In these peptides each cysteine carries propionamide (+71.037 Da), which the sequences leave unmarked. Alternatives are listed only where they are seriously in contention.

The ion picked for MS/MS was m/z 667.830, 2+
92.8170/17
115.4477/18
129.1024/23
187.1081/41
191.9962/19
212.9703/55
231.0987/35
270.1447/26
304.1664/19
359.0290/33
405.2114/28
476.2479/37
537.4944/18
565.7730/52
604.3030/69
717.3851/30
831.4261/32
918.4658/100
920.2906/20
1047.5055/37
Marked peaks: y8 at 918.4658; y5 at 604.3030; y10-H2O^2+ at 565.7730; b2 at 187.1081; y4 at 476.2479; y9 at 1047.5055; int. TE at 231.0987; y7 at 831.4261; y6 at 717.3851; y3 at 405.2114; b3-H2O at 270.1447; y2 at 304.1664
Leading candidate: VSTESNLQATER
ID confidence: 0.99
Mods: none
Formula: C53H91N17O23
Theoretical neutral mass: 1333.6474 Da
Explained intensity: 71%
Bonds covered: 9 of 11
From protein: Plasmalemma vesicle associated protein (PLVAP, Q3ZC85)
Neutral mass: 1333.645 Da
Order not shown by the fragments: V1-S2, E11-R12

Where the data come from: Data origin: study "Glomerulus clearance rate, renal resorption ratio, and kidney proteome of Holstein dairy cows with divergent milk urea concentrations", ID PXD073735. The analysed material came from Bos taurus. Protease used: trypsin. Data were collected on Q Exactive HF.